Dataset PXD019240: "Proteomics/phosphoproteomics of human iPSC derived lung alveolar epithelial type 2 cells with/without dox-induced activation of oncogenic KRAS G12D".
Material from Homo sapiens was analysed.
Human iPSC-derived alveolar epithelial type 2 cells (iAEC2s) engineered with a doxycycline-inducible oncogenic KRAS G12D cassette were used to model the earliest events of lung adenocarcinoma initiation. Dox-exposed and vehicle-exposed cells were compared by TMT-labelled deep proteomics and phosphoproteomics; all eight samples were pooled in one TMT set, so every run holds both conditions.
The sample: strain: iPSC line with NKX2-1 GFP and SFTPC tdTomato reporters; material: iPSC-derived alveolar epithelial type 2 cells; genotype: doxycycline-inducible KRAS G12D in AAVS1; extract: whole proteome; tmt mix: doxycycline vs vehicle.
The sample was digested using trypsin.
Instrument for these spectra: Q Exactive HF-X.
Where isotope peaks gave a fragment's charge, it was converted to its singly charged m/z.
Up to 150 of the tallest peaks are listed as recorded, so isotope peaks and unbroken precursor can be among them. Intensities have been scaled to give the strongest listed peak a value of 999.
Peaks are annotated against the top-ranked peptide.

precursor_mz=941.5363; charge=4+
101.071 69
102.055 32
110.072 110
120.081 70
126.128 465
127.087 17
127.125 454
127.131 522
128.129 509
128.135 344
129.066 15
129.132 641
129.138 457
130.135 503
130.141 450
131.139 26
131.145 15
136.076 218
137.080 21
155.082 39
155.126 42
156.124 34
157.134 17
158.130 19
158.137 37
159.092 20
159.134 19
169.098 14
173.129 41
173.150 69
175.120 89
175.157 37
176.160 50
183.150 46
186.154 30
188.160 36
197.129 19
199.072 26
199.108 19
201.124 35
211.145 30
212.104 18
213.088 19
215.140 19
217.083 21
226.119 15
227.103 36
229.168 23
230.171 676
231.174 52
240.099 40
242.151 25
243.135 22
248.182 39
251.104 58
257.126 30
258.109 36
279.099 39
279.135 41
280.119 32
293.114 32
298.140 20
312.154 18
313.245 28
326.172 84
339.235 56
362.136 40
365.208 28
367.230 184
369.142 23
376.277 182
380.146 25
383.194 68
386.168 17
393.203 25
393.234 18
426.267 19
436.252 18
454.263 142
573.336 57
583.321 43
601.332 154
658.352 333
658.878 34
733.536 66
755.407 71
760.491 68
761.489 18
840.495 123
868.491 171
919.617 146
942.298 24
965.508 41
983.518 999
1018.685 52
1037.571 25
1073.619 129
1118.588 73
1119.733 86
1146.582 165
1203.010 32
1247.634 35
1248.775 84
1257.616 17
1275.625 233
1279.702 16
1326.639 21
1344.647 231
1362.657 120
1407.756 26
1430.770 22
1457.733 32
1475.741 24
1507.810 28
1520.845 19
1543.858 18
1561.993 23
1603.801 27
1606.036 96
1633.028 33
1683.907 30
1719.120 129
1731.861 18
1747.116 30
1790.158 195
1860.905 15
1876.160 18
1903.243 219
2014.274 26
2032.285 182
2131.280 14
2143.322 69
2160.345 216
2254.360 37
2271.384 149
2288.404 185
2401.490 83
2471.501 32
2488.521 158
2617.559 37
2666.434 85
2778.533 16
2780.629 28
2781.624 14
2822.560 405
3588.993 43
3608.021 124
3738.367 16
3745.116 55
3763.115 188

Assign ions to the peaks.
immonium Q 101.07
immonium E 102.06
immonium H 110.07
immonium F 120.08
reporter 126.13
int GP-CO 127.09
reporter 127.13
reporter 127.13
reporter 128.13
reporter 128.14
reporter 129.13
reporter 129.14
reporter 130.14
reporter 130.14
reporter 131.14
reporter 131.15
immonium Y 136.08
immonium Y M+1 137.08
int GP 155.08
immonium W 159.09
int SL-CO 173.13
int PL-CO 183.15
int ES-H2O 199.07
int SL 201.12
int PL 211.15
int EL-CO 215.14
int ES 217.08
whole tag 230.17
whole tag M+1 231.17
int QE-H2O 240.10
int LQ 242.15
int EL 243.14
int DY-CO 251.10
int QQ 257.13
int QE 258.11
int DY 279.10
int YE 293.11
int PLD 326.17
a1 339.24
int YES-H2O 362.14
b1 367.23
y1 376.28
int YES 380.15
int GPLD 383.19
int QQE 386.17
a2 426.27
b2-H2O 436.25
b2 454.26
a3 573.34
b3-H2O 583.32
b3 601.33
b4 658.35
y2 733.54
b5 755.41
a6 840.50
b6 868.49
y3 919.62
b7-H2O 965.51
b7 983.52
y4 1018.69
a8 1118.59
y5 1119.73
b8 1146.58
a9 1247.63
y6 1248.78
b9-H2O 1257.62
b9 1275.63
b10-H2O 1344.65
b10 1362.66
b11-H2O 1457.73
b11 1475.74
b12 1603.80
y7 1606.04
y8 1719.12
b13 1731.86
y9 1790.16
b14 1860.91
y10 1903.24
y11-H2O 2014.27
y11 2032.29
y12-NH3 2143.32
y12 2160.35
y13-NH3 2271.38
y13 2288.40
y14 2401.49
y15-NH3 2471.50
y15 2488.52
y16 2617.56
y17 2780.63
y17 M+1 2781.62
precursor 3763.12

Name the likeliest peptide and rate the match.
(+229.16)-HSFGPLDYESLQQELALK(+229.16)ETVWK(+229.16)K(+229.16) - firm

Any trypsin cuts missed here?
Yes, 2; the enzyme did not cut after K18 and K23.